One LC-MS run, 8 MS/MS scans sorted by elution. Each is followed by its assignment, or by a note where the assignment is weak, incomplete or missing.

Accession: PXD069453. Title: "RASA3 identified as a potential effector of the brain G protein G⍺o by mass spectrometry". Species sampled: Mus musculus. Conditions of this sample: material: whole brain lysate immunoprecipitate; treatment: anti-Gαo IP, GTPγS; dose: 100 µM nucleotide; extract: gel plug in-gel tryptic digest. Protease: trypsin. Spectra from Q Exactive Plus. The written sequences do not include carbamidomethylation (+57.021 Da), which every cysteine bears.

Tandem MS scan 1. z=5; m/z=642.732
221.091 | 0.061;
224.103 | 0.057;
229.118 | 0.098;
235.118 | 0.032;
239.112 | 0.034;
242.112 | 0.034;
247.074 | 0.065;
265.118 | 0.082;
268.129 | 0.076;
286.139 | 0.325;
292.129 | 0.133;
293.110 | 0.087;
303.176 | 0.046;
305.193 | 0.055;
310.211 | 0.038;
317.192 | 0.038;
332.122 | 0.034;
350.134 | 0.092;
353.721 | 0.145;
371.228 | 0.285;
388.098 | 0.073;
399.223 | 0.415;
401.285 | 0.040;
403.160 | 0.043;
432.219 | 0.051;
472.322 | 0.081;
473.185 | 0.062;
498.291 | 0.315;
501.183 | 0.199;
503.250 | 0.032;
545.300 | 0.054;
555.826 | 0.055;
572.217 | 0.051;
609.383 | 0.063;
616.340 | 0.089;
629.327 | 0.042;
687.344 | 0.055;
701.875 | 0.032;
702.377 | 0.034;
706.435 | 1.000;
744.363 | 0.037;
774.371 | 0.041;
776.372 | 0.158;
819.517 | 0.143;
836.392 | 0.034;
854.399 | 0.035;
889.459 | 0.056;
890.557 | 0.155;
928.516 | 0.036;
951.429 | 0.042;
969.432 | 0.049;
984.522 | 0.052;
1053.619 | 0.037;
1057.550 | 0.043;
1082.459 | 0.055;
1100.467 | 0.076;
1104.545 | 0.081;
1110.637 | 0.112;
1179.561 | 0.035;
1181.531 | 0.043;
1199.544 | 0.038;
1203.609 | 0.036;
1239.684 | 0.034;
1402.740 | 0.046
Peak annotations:
* 221.091 = internal-GY
* 229.118 = b2+
* 235.118 = internal-PH
* 239.112 = internal-TH
* 247.074 = internal-MD
* 265.118 = internal-YE-CO
* 268.129 = b3-H2O+
* 286.139 = b3+
* 292.129 = internal-GYA
* 293.110 = internal-YE
* 305.193 = y5++
* 310.211 = internal-VPI
* 332.122 = internal-YEG-H2O
* 350.134 = internal-YEG
* 353.721 = y6++
* 371.228 = a4+
* 399.223 = b4+
* 401.285 = y3+
* 472.322 = y4+
* 498.291 = b5+
* 503.250 = internal-PIYE
* 555.826 = y10++
* 609.383 = y5+
* 629.327 = b6+
* 701.875 = y12++
* 702.377 = y12++ M+1
* 706.435 = y6+
* 744.363 = b7+
* 819.517 = y7+
* 890.557 = y8+
* 1053.619 = y9+
* 1110.637 = y10+
* 1239.684 = y11+
* 1402.740 = y12+
ID: (+26)-TTGIVMDSGDGVTHTVPIYEGYALPHAILR
P(correct): 90%
Next best: none in contention
Stretches of unproven order: T1-T2, S8-I18, I28-R30

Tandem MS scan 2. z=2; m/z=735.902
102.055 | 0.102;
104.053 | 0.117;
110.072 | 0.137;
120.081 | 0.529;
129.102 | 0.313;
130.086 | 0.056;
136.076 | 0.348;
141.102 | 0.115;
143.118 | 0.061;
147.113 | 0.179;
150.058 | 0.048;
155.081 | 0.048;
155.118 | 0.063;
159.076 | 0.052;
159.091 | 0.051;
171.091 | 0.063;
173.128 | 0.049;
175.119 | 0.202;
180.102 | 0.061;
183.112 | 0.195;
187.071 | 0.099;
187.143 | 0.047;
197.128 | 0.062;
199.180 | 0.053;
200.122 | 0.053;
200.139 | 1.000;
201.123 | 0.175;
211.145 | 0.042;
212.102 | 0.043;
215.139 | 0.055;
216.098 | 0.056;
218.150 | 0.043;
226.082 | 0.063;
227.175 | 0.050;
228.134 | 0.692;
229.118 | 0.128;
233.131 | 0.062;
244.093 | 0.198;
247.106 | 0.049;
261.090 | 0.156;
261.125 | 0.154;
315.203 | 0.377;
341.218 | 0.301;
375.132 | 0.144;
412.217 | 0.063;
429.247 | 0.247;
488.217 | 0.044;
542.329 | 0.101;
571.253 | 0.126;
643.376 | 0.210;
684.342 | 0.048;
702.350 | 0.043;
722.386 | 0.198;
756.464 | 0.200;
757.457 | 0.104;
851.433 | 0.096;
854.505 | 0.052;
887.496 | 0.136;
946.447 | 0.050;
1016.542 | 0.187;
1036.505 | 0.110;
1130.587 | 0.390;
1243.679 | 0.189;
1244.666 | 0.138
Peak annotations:
* 104.053 = Imm-M
* 129.102 = y1-H2O+
* 130.086 = y1-NH3+
* 147.113 = y1+
* 187.143 = internal-LT-CO
* 197.128 = internal-LT-H2O
* 199.180 = internal-LI-CO
* 200.139 = a2+
* 201.123 = y2-NH3+
* 212.102 = internal-NP
* 215.139 = internal-LT
* 216.098 = internal-NQ(deam)-CO
* 218.150 = y2+
* 227.175 = internal-LI
* 228.134 = b2+
* 244.093 = internal-NQ(deam)
* 261.090 = internal-Q(deam)M
* 315.203 = y3+
* 341.218 = b3+
* 375.132 = internal-NQ(deam)M
* 412.217 = y4-NH3+
* 429.247 = y4+
* 488.217 = internal-INQ(deam)M
* 542.329 = y5+
* 643.376 = y6+
* 756.464 = y7+
* 887.496 = y8+
* 1016.542 = y9+
* 1130.587 = y10+
* 1243.679 = y11+
ID: NLINQ(deam)MLTINPAK
P(correct): 95%
Next best: none in contention
Stretches of unproven order: N1-L2

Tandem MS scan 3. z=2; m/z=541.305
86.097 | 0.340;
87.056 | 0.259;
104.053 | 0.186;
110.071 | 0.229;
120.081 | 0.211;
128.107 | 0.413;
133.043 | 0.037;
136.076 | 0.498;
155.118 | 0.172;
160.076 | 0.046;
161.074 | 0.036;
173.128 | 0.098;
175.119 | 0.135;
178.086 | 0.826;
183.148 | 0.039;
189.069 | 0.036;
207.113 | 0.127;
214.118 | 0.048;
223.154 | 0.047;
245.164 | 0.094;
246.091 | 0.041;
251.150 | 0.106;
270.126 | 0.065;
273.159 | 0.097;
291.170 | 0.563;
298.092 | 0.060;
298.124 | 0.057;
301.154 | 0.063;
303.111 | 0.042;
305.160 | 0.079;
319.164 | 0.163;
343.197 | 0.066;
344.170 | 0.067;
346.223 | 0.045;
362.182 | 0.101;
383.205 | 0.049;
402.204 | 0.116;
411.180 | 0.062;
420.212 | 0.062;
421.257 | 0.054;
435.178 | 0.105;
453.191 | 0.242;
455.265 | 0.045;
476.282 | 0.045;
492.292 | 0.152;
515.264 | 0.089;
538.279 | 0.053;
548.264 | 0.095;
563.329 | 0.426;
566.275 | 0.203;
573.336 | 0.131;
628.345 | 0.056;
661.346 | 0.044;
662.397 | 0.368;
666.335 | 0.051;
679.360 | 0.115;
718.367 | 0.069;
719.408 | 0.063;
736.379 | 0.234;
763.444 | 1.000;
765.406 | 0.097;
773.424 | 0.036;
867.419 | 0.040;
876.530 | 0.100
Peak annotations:
* 86.097 = Imm-L/I
* 120.081 = Imm-F
* 136.076 = Imm-Y
* 175.119 = y1+
* 178.086 = a1+
* 291.170 = a2+
* 301.154 = b2-H2O+
* 305.160 = y2-NH3+
* 319.164 = b2+
* 343.197 = internal-TVAA
* 402.204 = b3-H2O+
* 420.212 = b3+
* 421.257 = y3+
* 492.292 = y4+
* 563.329 = y5+
* 662.397 = y6+
* 763.444 = y7+
* 876.530 = y8+
ID: (ac)-YLTVAAVFR
P(correct): 85%
Next best: other (confidence 15%)
Stretches of unproven order: V7-F8

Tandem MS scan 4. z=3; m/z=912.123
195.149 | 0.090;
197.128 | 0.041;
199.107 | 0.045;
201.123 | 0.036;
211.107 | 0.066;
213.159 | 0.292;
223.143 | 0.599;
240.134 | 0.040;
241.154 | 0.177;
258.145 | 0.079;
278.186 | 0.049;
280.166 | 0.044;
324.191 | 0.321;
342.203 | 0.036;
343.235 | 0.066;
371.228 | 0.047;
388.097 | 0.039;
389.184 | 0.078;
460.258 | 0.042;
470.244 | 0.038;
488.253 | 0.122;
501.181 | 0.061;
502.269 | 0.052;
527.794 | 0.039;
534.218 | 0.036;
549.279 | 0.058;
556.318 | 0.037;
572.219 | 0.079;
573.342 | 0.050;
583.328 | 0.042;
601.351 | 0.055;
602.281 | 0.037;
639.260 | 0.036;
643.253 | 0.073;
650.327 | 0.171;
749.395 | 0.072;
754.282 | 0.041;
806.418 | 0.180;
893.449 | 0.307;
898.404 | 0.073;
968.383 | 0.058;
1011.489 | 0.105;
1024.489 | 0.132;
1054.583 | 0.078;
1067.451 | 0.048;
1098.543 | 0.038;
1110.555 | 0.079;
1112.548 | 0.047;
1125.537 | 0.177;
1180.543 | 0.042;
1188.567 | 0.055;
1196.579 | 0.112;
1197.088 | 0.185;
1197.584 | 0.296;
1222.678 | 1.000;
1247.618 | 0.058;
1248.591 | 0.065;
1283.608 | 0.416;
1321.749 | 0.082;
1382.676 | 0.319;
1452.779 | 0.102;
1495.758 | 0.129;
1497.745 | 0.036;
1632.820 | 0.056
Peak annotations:
* 199.107 = internal-TP
* 201.123 = internal-VT
* 213.159 = a2+
* 223.143 = b2-H2O+
* 240.134 = internal-VSA-H2O
* 241.154 = b2+
* 258.145 = internal-VSA
* 324.191 = b3-H2O+
* 342.203 = b3+
* 371.228 = internal-LVSA
* 534.218 = internal-PTYGD
* 549.279 = y4+
* 650.327 = y5+
* 749.395 = y6+
* 806.418 = y7+
* 893.449 = y8+
* 1024.489 = y9+
* 1125.537 = y10+
* 1188.567 = y22-NH3++
* 1196.579 = y11+
* 1197.088 = y22++
* 1197.584 = y22++ M+1
* 1283.608 = y12+
* 1382.676 = y13+
* 1495.758 = y14+
* 1632.820 = y15+
ID: (+26)-LTTPTYGDLNHLVSATMSGVTTCLR
P(correct): 85%
Next best: other (confidence 15%)
Stretches of unproven order: L1-T2, P4-N10, T22-R25

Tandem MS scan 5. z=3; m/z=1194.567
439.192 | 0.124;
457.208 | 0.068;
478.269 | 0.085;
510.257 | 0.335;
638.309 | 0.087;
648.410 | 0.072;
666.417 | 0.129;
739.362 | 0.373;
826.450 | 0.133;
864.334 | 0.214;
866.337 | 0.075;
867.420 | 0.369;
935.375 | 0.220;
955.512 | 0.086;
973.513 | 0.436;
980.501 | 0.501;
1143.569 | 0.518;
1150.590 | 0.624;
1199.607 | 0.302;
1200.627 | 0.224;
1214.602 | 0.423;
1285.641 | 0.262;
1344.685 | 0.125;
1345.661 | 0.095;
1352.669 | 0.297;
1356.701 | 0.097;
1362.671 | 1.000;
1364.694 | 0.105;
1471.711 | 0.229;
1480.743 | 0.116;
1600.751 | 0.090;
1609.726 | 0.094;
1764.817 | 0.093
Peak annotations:
* 510.257 = y4+
* 638.309 = y5+
* 648.410 = b6-H2O+
* 666.417 = b6+
* 739.362 = y6+
* 826.450 = b7+
* 867.420 = y7+
* 955.512 = b8-H2O+
* 973.513 = b8+
* 980.501 = y8+
* 1143.569 = y9+
* 1199.607 = b10+
* 1214.602 = y10+
* 1285.641 = y11+
* 1344.685 = b11-H2O+
* 1345.661 = b11-NH3+
* 1362.671 = b11+
* 1471.711 = y13+
* 1600.751 = y14+
ID: (+26)-KSPLTICFPEYPGSNTYEDAAAYIQTQFESK
P(correct): 80%
Next best: other (confidence 20%)

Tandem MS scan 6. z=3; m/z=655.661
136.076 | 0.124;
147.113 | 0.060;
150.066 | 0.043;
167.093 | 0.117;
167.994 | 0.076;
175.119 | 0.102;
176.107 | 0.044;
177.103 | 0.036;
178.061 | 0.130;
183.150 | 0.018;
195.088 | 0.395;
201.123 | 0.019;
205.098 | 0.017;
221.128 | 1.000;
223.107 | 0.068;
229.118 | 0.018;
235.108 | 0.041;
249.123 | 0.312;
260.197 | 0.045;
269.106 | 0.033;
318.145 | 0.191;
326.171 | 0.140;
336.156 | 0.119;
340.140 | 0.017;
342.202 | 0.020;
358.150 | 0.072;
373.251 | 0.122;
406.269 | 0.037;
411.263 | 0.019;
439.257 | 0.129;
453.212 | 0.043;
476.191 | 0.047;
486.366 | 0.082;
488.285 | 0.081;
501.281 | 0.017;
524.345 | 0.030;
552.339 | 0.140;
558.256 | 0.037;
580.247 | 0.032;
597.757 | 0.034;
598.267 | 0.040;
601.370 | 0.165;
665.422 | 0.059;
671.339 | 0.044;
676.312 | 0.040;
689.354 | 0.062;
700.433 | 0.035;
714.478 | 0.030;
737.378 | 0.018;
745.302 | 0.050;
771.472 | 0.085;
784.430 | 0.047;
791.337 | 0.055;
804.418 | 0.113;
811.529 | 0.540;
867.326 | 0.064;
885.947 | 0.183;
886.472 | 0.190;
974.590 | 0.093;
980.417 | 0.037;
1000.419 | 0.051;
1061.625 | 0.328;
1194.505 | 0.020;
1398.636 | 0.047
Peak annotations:
* 136.076 = Imm-Y
* 167.093 = a2+
* 175.119 = y1+
* 195.088 = b2+
* 340.140 = b3-H2O+
* 342.202 = internal-ELV
* 358.150 = b3+
* 488.285 = y4+
* 597.757 = b11++
* 601.370 = y5+
* 700.433 = y6+
* 771.472 = y7+
* 804.418 = y15++
* 867.326 = b8+
* 885.947 = y16++
* 980.417 = b9+
* 1194.505 = b11+
ID: GHYTEGAELVDAVLDVVR with a sodium ion in place of a proton (+21.982 Da) (unlocalised)
P(correct): 90%
Next best: none in contention
Protein match: Tubulin beta-4A chain (Tubb4a, Q9D6F9)

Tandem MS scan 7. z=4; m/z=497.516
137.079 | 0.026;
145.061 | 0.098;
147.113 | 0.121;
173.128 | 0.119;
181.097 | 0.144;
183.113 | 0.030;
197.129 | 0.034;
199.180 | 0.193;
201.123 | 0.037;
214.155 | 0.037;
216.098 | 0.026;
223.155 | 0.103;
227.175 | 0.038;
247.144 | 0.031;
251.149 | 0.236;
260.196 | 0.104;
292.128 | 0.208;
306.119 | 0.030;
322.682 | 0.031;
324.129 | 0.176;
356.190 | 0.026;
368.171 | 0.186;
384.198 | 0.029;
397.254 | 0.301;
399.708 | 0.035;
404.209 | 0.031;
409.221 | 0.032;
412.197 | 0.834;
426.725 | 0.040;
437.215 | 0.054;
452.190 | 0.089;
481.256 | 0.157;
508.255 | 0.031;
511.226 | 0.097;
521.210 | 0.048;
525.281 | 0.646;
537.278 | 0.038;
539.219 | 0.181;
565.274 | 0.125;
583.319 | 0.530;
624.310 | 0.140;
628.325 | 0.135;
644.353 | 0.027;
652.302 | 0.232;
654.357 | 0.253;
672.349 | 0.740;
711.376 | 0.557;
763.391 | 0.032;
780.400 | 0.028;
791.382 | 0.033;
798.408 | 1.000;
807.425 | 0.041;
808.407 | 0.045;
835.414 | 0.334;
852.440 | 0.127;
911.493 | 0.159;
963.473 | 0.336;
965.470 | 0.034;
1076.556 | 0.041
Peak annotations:
* 145.061 = internal-SG
* 147.113 = y1+
* 173.128 = internal-LS-CO
* 183.113 = internal-LS-H2O
* 199.180 = internal-LL-CO
* 201.123 = internal-LS
* 216.098 = internal-SGA
* 223.155 = internal-HI-CO
* 227.175 = internal-LL
* 247.144 = a2+
* 251.149 = internal-HI
* 260.196 = y2+
* 292.128 = internal-YQ
* 306.119 = internal-GEH-H2O
* 324.129 = internal-GEH
* 356.190 = y7++
* 384.198 = a3+
* 397.254 = y3+
* 399.708 = y8++
* 412.197 = b3+
* 437.215 = internal-GEHL
* 525.281 = b4+
* 583.319 = y5+
* 644.353 = a5+
* 654.357 = y6+
* 672.349 = b5+
* 711.376 = y7+
* 780.400 = y8-H2O+
* 798.408 = y8+
* 835.414 = b6+
* 911.493 = y9+
* 963.473 = b7+
* 1076.556 = b8+
ID: (+26)-TFHIFYQLLSGAGEHLK
P(correct): 90%
Next best: none in contention
Protein match: Myosin-10 (Myh10, Q61879) | Stretches of unproven order: T1-H3, G13-E14

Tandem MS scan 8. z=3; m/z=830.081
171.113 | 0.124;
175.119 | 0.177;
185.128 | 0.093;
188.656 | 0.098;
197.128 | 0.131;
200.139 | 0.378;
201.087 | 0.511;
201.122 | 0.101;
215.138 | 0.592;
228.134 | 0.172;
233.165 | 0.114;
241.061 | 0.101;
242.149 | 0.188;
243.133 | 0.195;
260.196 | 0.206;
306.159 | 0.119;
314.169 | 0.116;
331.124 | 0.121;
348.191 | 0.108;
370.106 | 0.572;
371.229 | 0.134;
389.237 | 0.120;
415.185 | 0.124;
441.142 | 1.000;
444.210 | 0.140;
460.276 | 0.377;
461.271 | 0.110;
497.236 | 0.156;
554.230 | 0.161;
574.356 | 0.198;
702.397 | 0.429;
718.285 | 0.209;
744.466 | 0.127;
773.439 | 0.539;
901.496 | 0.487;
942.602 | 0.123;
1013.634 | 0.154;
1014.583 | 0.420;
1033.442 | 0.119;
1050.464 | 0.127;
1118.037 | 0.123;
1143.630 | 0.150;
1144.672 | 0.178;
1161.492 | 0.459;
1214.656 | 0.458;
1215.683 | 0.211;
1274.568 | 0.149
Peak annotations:
* 185.128 = internal-IA
* 201.087 = internal-AE
* 201.122 = internal-LS
* 215.138 = a2+
* 242.149 = internal-QI
* 243.133 = b2+
* 260.196 = y2+
* 314.169 = internal-IAE
* 331.124 = internal-SDQ
* 371.229 = y3-H2O+
* 389.237 = y3+
* 415.185 = b4+
* 444.210 = internal-LSDQ
* 460.276 = y4+
* 702.397 = y6+
* 718.285 = b7+
* 773.439 = y7+
* 901.496 = y8+
* 1014.583 = y9+
* 1033.442 = b10+
* 1143.630 = y10+
* 1161.492 = b11+
* 1214.656 = y11+
* 1274.568 = b12+
ID: LEGDSTDLSDQIAELQAQ(deam)IAELK
P(correct): 98%
Next best: none in contention
Protein match: Myosin-9 (Myh9, Q8VDD5) | Stretches of unproven order: L1-E2, G3-D4, S5-D7, L8-D10, Q18-I19, L22-K23